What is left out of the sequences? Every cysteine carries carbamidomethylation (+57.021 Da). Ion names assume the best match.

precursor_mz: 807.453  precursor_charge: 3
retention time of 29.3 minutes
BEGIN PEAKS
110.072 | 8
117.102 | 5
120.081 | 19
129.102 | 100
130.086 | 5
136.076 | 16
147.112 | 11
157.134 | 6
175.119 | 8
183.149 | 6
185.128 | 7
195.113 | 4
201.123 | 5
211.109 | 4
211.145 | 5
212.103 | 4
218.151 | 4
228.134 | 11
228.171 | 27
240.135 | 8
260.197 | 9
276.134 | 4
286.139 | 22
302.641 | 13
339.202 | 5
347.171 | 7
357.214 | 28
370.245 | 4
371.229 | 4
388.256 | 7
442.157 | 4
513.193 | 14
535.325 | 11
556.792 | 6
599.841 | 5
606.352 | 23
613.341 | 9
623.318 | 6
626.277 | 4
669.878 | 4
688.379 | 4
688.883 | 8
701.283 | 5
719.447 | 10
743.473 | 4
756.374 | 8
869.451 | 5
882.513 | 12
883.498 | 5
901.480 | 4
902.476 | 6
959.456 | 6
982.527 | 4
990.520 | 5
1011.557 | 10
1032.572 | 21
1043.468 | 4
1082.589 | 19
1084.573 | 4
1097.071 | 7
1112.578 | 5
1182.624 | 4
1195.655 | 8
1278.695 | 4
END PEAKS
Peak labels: y1 147.112, y2 260.197, y3 388.256, y4 535.325, y5 606.352, y6 719.447, y7 882.513, y8 1011.557, y9 1082.589, y10 1195.655, y17 2+ 1032.572, y18 2+ 1097.071, b2 228.171, b3 357.214, b7 901.480, b9 1112.578, b9 2+ 556.792, b10 2+ 613.341, b11 2+ 669.878, y1-H2O 129.102, y1-NH3 130.086, y3-H2O 370.245, y3-NH3 371.229, b2-NH3 211.145, b3-H2O 339.202, internal-LA-CO 157.134, internal-LA 185.128, internal-PN 212.103, internal-NI 228.134, internal-FQ 276.134, internal-AFQ 347.171, internal-PYRQPN 756.374, Imm-F 120.081, Imm-Y 136.076
Assignment: VKEPYRQPNILAEYIAFQLK
Estimated confidence: 99%
Monoisotopic mass: 2419.3264 Da
Share of listed intensity explained: 70%
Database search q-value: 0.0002
Observed mass: 2419.337 Da

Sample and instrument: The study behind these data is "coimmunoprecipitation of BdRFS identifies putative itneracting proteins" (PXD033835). Sample source (organism): Brachypodium distachyon. The study looks for proteins that interact with the Brachypodium distachyon Regulator of Stress and Flowering protein (BdRFS) in healthy leaf tissue. An N-terminally His-SUMO-tagged BdRFS, truncated by its first 45 residues to make it soluble, was used as bait for co-immunoprecipitation, and the eluted proteins were identified by LC-MS/MS. The protease used was trypsin. Tandem mass spectra were obtained on Q Exactive HF by means of HCD fragmentation.